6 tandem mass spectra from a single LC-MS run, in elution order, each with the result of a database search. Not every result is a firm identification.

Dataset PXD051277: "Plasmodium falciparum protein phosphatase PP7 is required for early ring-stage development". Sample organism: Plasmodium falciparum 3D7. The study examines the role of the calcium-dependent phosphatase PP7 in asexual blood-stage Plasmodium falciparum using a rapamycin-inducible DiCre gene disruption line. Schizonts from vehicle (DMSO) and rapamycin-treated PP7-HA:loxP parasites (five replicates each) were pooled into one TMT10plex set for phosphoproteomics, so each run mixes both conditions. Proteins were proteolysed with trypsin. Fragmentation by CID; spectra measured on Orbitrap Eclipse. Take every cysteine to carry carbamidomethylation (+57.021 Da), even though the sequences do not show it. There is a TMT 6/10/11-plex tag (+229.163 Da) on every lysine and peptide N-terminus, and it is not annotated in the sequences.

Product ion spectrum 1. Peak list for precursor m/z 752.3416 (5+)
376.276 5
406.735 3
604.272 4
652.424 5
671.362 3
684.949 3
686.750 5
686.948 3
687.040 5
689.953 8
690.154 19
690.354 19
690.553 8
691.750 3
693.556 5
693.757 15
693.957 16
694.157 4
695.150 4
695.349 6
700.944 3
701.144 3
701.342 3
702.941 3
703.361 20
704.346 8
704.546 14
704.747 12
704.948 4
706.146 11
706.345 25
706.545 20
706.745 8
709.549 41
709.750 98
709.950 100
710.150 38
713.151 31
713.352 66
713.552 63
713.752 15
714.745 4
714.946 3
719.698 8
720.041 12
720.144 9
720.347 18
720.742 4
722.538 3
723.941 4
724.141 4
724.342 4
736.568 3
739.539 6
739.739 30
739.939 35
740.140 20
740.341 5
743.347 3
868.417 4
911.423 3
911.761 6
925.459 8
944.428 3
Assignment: unidentified
Precursor neutral mass: 3756.672 Da

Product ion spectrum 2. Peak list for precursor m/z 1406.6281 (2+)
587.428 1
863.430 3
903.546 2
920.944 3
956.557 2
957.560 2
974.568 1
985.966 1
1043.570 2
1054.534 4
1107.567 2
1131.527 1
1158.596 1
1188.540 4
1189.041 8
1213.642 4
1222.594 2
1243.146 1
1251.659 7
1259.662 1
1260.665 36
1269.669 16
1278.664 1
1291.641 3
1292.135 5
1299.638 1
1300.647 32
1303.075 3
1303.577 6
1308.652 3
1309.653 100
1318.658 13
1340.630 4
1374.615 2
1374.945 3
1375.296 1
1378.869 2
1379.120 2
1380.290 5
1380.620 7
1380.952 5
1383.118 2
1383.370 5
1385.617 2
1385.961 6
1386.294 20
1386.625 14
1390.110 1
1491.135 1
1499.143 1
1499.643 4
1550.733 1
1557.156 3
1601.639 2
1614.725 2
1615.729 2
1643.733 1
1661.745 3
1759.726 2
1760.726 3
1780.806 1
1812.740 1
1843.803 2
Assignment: KAS(ph)NDS(ph)YENS(ph)DVNGAVSK
Posterior probability: 20%
Other possibilities: KAS(ph)NDSY(ph)ENS(ph)DVNGAVSK 10%; KAS(ph)NDS(ph)Y(ph)ENSDVNGAVSK 5%; KASNDS(ph)Y(ph)ENS(ph)DVNGAVSK 5%; other 60%
Precursor neutral mass: 2811.242 Da
Fragment ions (top candidate):
587.428 1 b1
863.430 3 ?
903.546 2 y7
920.944 3 ?
956.557 2 b5-H3PO4
957.560 2 b5-H3PO4 M+1
974.568 1 ?
985.966 1 ?
1043.570 2 ?
1054.534 4 b5
1107.567 2 ?
1131.527 1 ?
1158.596 1 ?
1188.540 4 ?
1189.041 8 ?
1213.642 4 ?
1222.594 2 ?
1243.146 1 ?
1251.659 7 ?
1259.662 1 ?
1260.665 36 ?
1269.669 16 ?
1278.664 1 ?
1291.641 3 ?
1292.135 5 ?
1299.638 1 y10
1300.647 32 ?
1303.075 3 ?
1303.577 6 ?
1308.652 3 ?
1309.653 100 ?
1318.658 13 ?
1340.630 4 ?
1374.615 2 ?
1374.945 3 ?
1375.296 1 ?
1378.869 2 ?
1379.120 2 ?
1380.290 5 ?
1380.620 7 ?
1380.952 5 ?
1383.118 2 ?
1383.370 5 ?
1385.617 2 ?
1385.961 6 ?
1386.294 20 ?
1386.625 14 ?
1390.110 1 ?
1491.135 1 ?
1499.143 1 ?
1499.643 4 ?
1550.733 1 ?
1557.156 3 ?
1601.639 2 ?
1614.725 2 ?
1615.729 2 ?
1643.733 1 ?
1661.745 3 ?
1759.726 2 ?
1760.726 3 ?
1780.806 1 ?
1812.740 1 ?
1843.803 2 ?

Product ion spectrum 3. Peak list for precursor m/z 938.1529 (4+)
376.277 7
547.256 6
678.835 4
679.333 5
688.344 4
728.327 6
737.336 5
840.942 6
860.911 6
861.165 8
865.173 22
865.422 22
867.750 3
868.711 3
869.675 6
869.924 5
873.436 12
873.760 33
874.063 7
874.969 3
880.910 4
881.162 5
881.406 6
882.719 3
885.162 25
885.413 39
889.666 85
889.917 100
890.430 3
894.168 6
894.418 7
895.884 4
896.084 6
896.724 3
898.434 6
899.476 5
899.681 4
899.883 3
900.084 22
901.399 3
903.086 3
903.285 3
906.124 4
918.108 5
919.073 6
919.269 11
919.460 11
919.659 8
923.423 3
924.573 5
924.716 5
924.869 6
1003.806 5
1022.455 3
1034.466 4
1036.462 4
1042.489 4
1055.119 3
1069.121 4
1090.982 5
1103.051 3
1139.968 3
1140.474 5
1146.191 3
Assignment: SDDHKMS(ph)DQS(ph)YVEHPNIDNNS(ph)FDK
Posterior probability: 35%
Other possibilities: SDDHKMS(ph)DQSY(ph)VEHPNIDNNS(ph)FDK 5%; other 60%
Precursor neutral mass: 3748.582 Da
Fragment ions (top candidate):
376.277 7 y1
547.256 6 b3
678.835 4 b8-H3PO4 2+
679.333 5 b8-H3PO4 2+ M+1
688.344 4 ?
728.327 6 y10-NH3 2+
737.336 5 ?
840.942 6 ?
860.911 6 ?
861.165 8 ?
865.173 22 ?
865.422 22 ?
867.750 3 ?
868.711 3 ?
869.675 6 ?
869.924 5 ?
873.436 12 ?
873.760 33 ?
874.063 7 ?
874.969 3 ?
880.910 4 ?
881.162 5 ?
881.406 6 ?
882.719 3 ?
885.162 25 ?
885.413 39 ?
889.666 85 ?
889.917 100 ?
890.430 3 ?
894.168 6 ?
894.418 7 ?
895.884 4 ?
896.084 6 ?
896.724 3 ?
898.434 6 ?
899.476 5 ?
899.681 4 ?
899.883 3 ?
900.084 22 ?
901.399 3 y5-H2O
903.086 3 ?
903.285 3 ?
906.124 4 ?
918.108 5 ?
919.073 6 ?
919.269 11 ?
919.460 11 ?
919.659 8 ?
923.423 3 ?
924.573 5 ?
924.716 5 ?
924.869 6 ?
1003.806 5 ?
1022.455 3 ?
1034.466 4 ?
1036.462 4 ?
1042.489 4 ?
1055.119 3 ?
1069.121 4 ?
1090.982 5 ?
1103.051 3 ?
1139.968 3 y16-NH3 2+
1140.474 5 y16-NH3 2+ M+1
1146.191 3 ?

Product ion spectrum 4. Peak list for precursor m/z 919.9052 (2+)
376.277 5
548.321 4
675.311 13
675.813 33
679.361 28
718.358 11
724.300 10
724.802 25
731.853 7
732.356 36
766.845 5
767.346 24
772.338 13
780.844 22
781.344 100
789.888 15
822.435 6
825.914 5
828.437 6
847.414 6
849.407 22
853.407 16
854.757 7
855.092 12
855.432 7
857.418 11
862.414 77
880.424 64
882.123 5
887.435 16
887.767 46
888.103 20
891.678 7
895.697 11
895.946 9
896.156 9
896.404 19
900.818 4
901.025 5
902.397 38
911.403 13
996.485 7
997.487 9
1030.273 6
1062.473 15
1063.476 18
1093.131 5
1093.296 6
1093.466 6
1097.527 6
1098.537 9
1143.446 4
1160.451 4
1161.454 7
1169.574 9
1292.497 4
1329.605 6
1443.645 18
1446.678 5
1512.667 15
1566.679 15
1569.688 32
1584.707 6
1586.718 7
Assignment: S(ph)NCATSTEMRIPY
Posterior probability: 75%
Other possibilities: SNCAT(ph)STEMRIPY 5%; other 20%
Protein: RNA-binding protein, putative (PF3D7_0605100, C6KSP9)
Precursor neutral mass: 1837.796 Da
Fragment ions (top candidate):
376.277 5 ?
548.321 4 y4
675.311 13 b10-H3PO4 2+
675.813 33 ?
679.361 28 y5
718.358 11 ?
724.300 10 b10 2+
724.802 25 ?
731.853 7 b11-H3PO4 2+
732.356 36 ?
766.845 5 ?
767.346 24 ?
772.338 13 ?
780.844 22 b11 2+
781.344 100 ?
789.888 15 ?
822.435 6 ?
825.914 5 ?
828.437 6 ?
847.414 6 ?
849.407 22 ?
853.407 16 ?
854.757 7 ?
855.092 12 ?
855.432 7 ?
857.418 11 ?
862.414 77 ?
880.424 64 ?
882.123 5 ?
887.435 16 ?
887.767 46 ?
888.103 20 ?
891.678 7 ?
895.697 11 ?
895.946 9 ?
896.156 9 ?
896.404 19 ?
900.818 4 ?
901.025 5 ?
902.397 38 ?
911.403 13 ?
996.485 7 y8
997.487 9 ?
1030.273 6 ?
1062.473 15 b8-H3PO4
1063.476 18 b8-H3PO4 M+1
1093.131 5 ?
1093.296 6 ?
1093.466 6 ?
1097.527 6 y9
1098.537 9 ?
1143.446 4 ?
1160.451 4 b8
1161.454 7 ?
1169.574 9 ?
1292.497 4 ?
1329.605 6 ?
1443.645 18 ?
1446.678 5 ?
1512.667 15 ?
1566.679 15 ?
1569.688 32 ?
1584.707 6 ?
1586.718 7 ?

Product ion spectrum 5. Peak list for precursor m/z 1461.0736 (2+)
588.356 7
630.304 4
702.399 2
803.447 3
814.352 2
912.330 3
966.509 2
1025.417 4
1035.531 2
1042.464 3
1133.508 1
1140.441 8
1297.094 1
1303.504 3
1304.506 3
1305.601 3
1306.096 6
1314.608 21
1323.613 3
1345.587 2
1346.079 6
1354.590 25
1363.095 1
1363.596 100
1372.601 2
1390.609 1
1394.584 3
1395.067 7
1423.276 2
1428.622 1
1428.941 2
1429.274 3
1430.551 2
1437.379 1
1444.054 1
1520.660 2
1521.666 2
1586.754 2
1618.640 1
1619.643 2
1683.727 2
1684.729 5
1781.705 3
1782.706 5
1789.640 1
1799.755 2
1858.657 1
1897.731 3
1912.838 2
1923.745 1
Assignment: NGNDS(ph)DIDYGS(ph)NFS(ph)YTNPDK
Posterior probability: 98%
Modified residues: phosphorylation on S5, phosphorylation on S11 and phosphorylation on S14
Chemical formula: C109[13C]8H174N27[15N]2O52P3
Calculated monoisotopic mass: 2920.1285 Da
Matched intensity: 25%
Protein: Oocyst rupture protein 1, putative (PF3D7_1146600, Q8IHQ2)
Precursor neutral mass: 2920.133 Da
Fragment ions:
588.356 7 y3
630.304 4 b4
702.399 2 y4
803.447 3 y5
814.352 2 b6-H3PO4
912.330 3 b6
966.509 2 y6
1025.417 4 b7
1035.531 2 y7-H3PO4
1042.464 3 b8-H3PO4
1133.508 1 y7
1140.441 8 b8
1297.094 1 ?
1303.504 3 b9
1304.506 3 b9 M+1
1305.601 3 ?
1306.096 6 ?
1314.608 21 ?
1323.613 3 ?
1345.587 2 ?
1346.079 6 ?
1354.590 25 ?
1363.095 1 ?
1363.596 100 ?
1372.601 2 ?
1390.609 1 ?
1394.584 3 ?
1395.067 7 ?
1423.276 2 ?
1428.622 1 ?
1428.941 2 ?
1429.274 3 ?
1430.551 2 ?
1437.379 1 ?
1444.054 1 ?
1520.660 2 y11-H3PO4
1521.666 2 y11-H3PO4 M+1
1586.754 2 ?
1618.640 1 y11
1619.643 2 y11 M+1
1683.727 2 y12-H3PO4
1684.729 5 y12-H3PO4 M+1
1781.705 3 y12
1782.706 5 y12 M+1
1789.640 1 ?
1799.755 2 ?
1858.657 1 ?
1897.731 3 ?
1912.838 2 ?
1923.745 1 ?

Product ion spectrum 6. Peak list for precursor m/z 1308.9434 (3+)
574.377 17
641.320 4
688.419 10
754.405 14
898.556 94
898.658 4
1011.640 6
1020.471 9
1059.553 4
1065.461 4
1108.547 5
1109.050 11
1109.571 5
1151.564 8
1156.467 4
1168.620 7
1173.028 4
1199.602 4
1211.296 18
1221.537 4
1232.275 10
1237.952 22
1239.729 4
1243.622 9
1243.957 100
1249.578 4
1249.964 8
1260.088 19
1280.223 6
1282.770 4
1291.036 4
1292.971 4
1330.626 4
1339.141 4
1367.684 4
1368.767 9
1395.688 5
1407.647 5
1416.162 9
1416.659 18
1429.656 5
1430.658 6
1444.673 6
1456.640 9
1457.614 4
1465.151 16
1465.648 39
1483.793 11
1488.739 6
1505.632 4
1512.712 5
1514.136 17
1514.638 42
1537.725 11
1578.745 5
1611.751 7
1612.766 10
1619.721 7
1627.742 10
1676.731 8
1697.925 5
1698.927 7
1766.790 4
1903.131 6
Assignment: NNNS(ph)ISVLDYT(ph)VS(ph)HDVTLDENNIPLNPTK
Posterior probability: 75%
Other possibilities: NNNSIS(ph)VLDYT(ph)VS(ph)HDVTLDENNIPLNPTK 10%
Protein: RNA-binding protein, putative (PF3D7_0927600, Q8I2N3)
Precursor neutral mass: 3923.808 Da
Fragment ions (top candidate):
574.377 17 y3
641.320 4 b4-H3PO4
688.419 10 y4
754.405 14 b5-H3PO4
898.556 94 y6
898.658 4 ?
1011.640 6 y7
1020.471 9 b7-H2O
1059.553 4 y17-H3PO4 2+
1065.461 4 b16-H3PO4 2+
1108.547 5 y17 2+
1109.050 11 y17 2+ M+1
1109.571 5 ?
1151.564 8 b8
1156.467 4 b17-NH3 2+
1168.620 7 b9-H3PO4
1173.028 4 ?
1199.602 4 y19-H3PO4 2+
1211.296 18 ?
1221.537 4 ?
1232.275 10 ?
1237.952 22 ?
1239.729 4 y9
1243.622 9 ?
1243.957 100 ?
1249.578 4 b9-NH3
1249.964 8 ?
1260.088 19 ?
1280.223 6 ?
1282.770 4 ?
1291.036 4 ?
1292.971 4 ?
1330.626 4 ?
1339.141 4 ?
1367.684 4 ?
1368.767 9 y10
1395.688 5 ?
1407.647 5 ?
1416.162 9 ?
1416.659 18 ?
1429.656 5 b10
1430.658 6 b10 M+1
1444.673 6 ?
1456.640 9 ?
1457.614 4 ?
1465.151 16 b23-H3PO4 2+
1465.648 39 b23-H3PO4 2+ M+1
1483.793 11 y11
1488.739 6 ?
1505.632 4 b23-NH3 2+
1512.712 5 ?
1514.136 17 b23 2+
1514.638 42 b23 2+ M+1
1537.725 11 ?
1578.745 5 ?
1611.751 7 b12-H3PO4
1612.766 10 b12-H3PO4 M+1
1619.721 7 ?
1627.742 10 ?
1676.731 8 ?
1697.925 5 y13
1698.927 7 y13 M+1
1766.790 4 ?
1903.131 6 ?